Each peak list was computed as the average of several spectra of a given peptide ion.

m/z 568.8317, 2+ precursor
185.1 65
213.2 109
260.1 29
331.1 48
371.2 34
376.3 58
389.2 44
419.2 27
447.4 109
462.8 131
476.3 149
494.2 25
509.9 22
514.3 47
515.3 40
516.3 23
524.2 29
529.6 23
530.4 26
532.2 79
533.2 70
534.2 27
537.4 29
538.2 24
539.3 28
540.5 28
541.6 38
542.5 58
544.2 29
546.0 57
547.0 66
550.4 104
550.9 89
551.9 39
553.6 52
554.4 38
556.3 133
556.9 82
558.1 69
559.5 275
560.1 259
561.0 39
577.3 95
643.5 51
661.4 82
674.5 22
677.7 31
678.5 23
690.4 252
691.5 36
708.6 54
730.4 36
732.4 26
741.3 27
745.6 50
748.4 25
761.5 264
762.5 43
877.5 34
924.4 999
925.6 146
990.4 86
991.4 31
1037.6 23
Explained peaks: {"a2": 185.1, "b2": 213.2, "y2": 260.1, "y3-18": 371.2, "b3": 376.3, "y3": 389.2, "a4": 419.2, "b4": 447.4, "y8^2": 462.8, "y4": 476.3, "parent-18^2": 560.1, "y5": 577.3, "b6-18": 643.5, "b6": 661.4, "y6": 690.4, "y6 iso1": 691.5, "b7-18": 730.4, "b7": 748.4, "y7": 761.5, "y7 iso1": 762.5, "b8": 877.5, "y8": 924.4, "y8 iso1": 925.6, "b9": 990.4, "b9 iso1": 991.4, "y9": 1037.6}
Suggested sequence: VLYAITSELK [0.99]
Mods: none; Monoisotopic mass: 1135.6489 Da; Explained intensity: 62%; Bonds covered: 9 of 9; Source protein: Hsp70 nucleotide exchange factor fes1 (fes1, O43030); Location: 148-157; Residues whose order the peaks leave open: none

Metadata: The sample analysed here came from Schizosaccharomyces pombe. Spectra were acquired by CID fragmentation. Expect fragment mass errors of up to 0.5 m/z.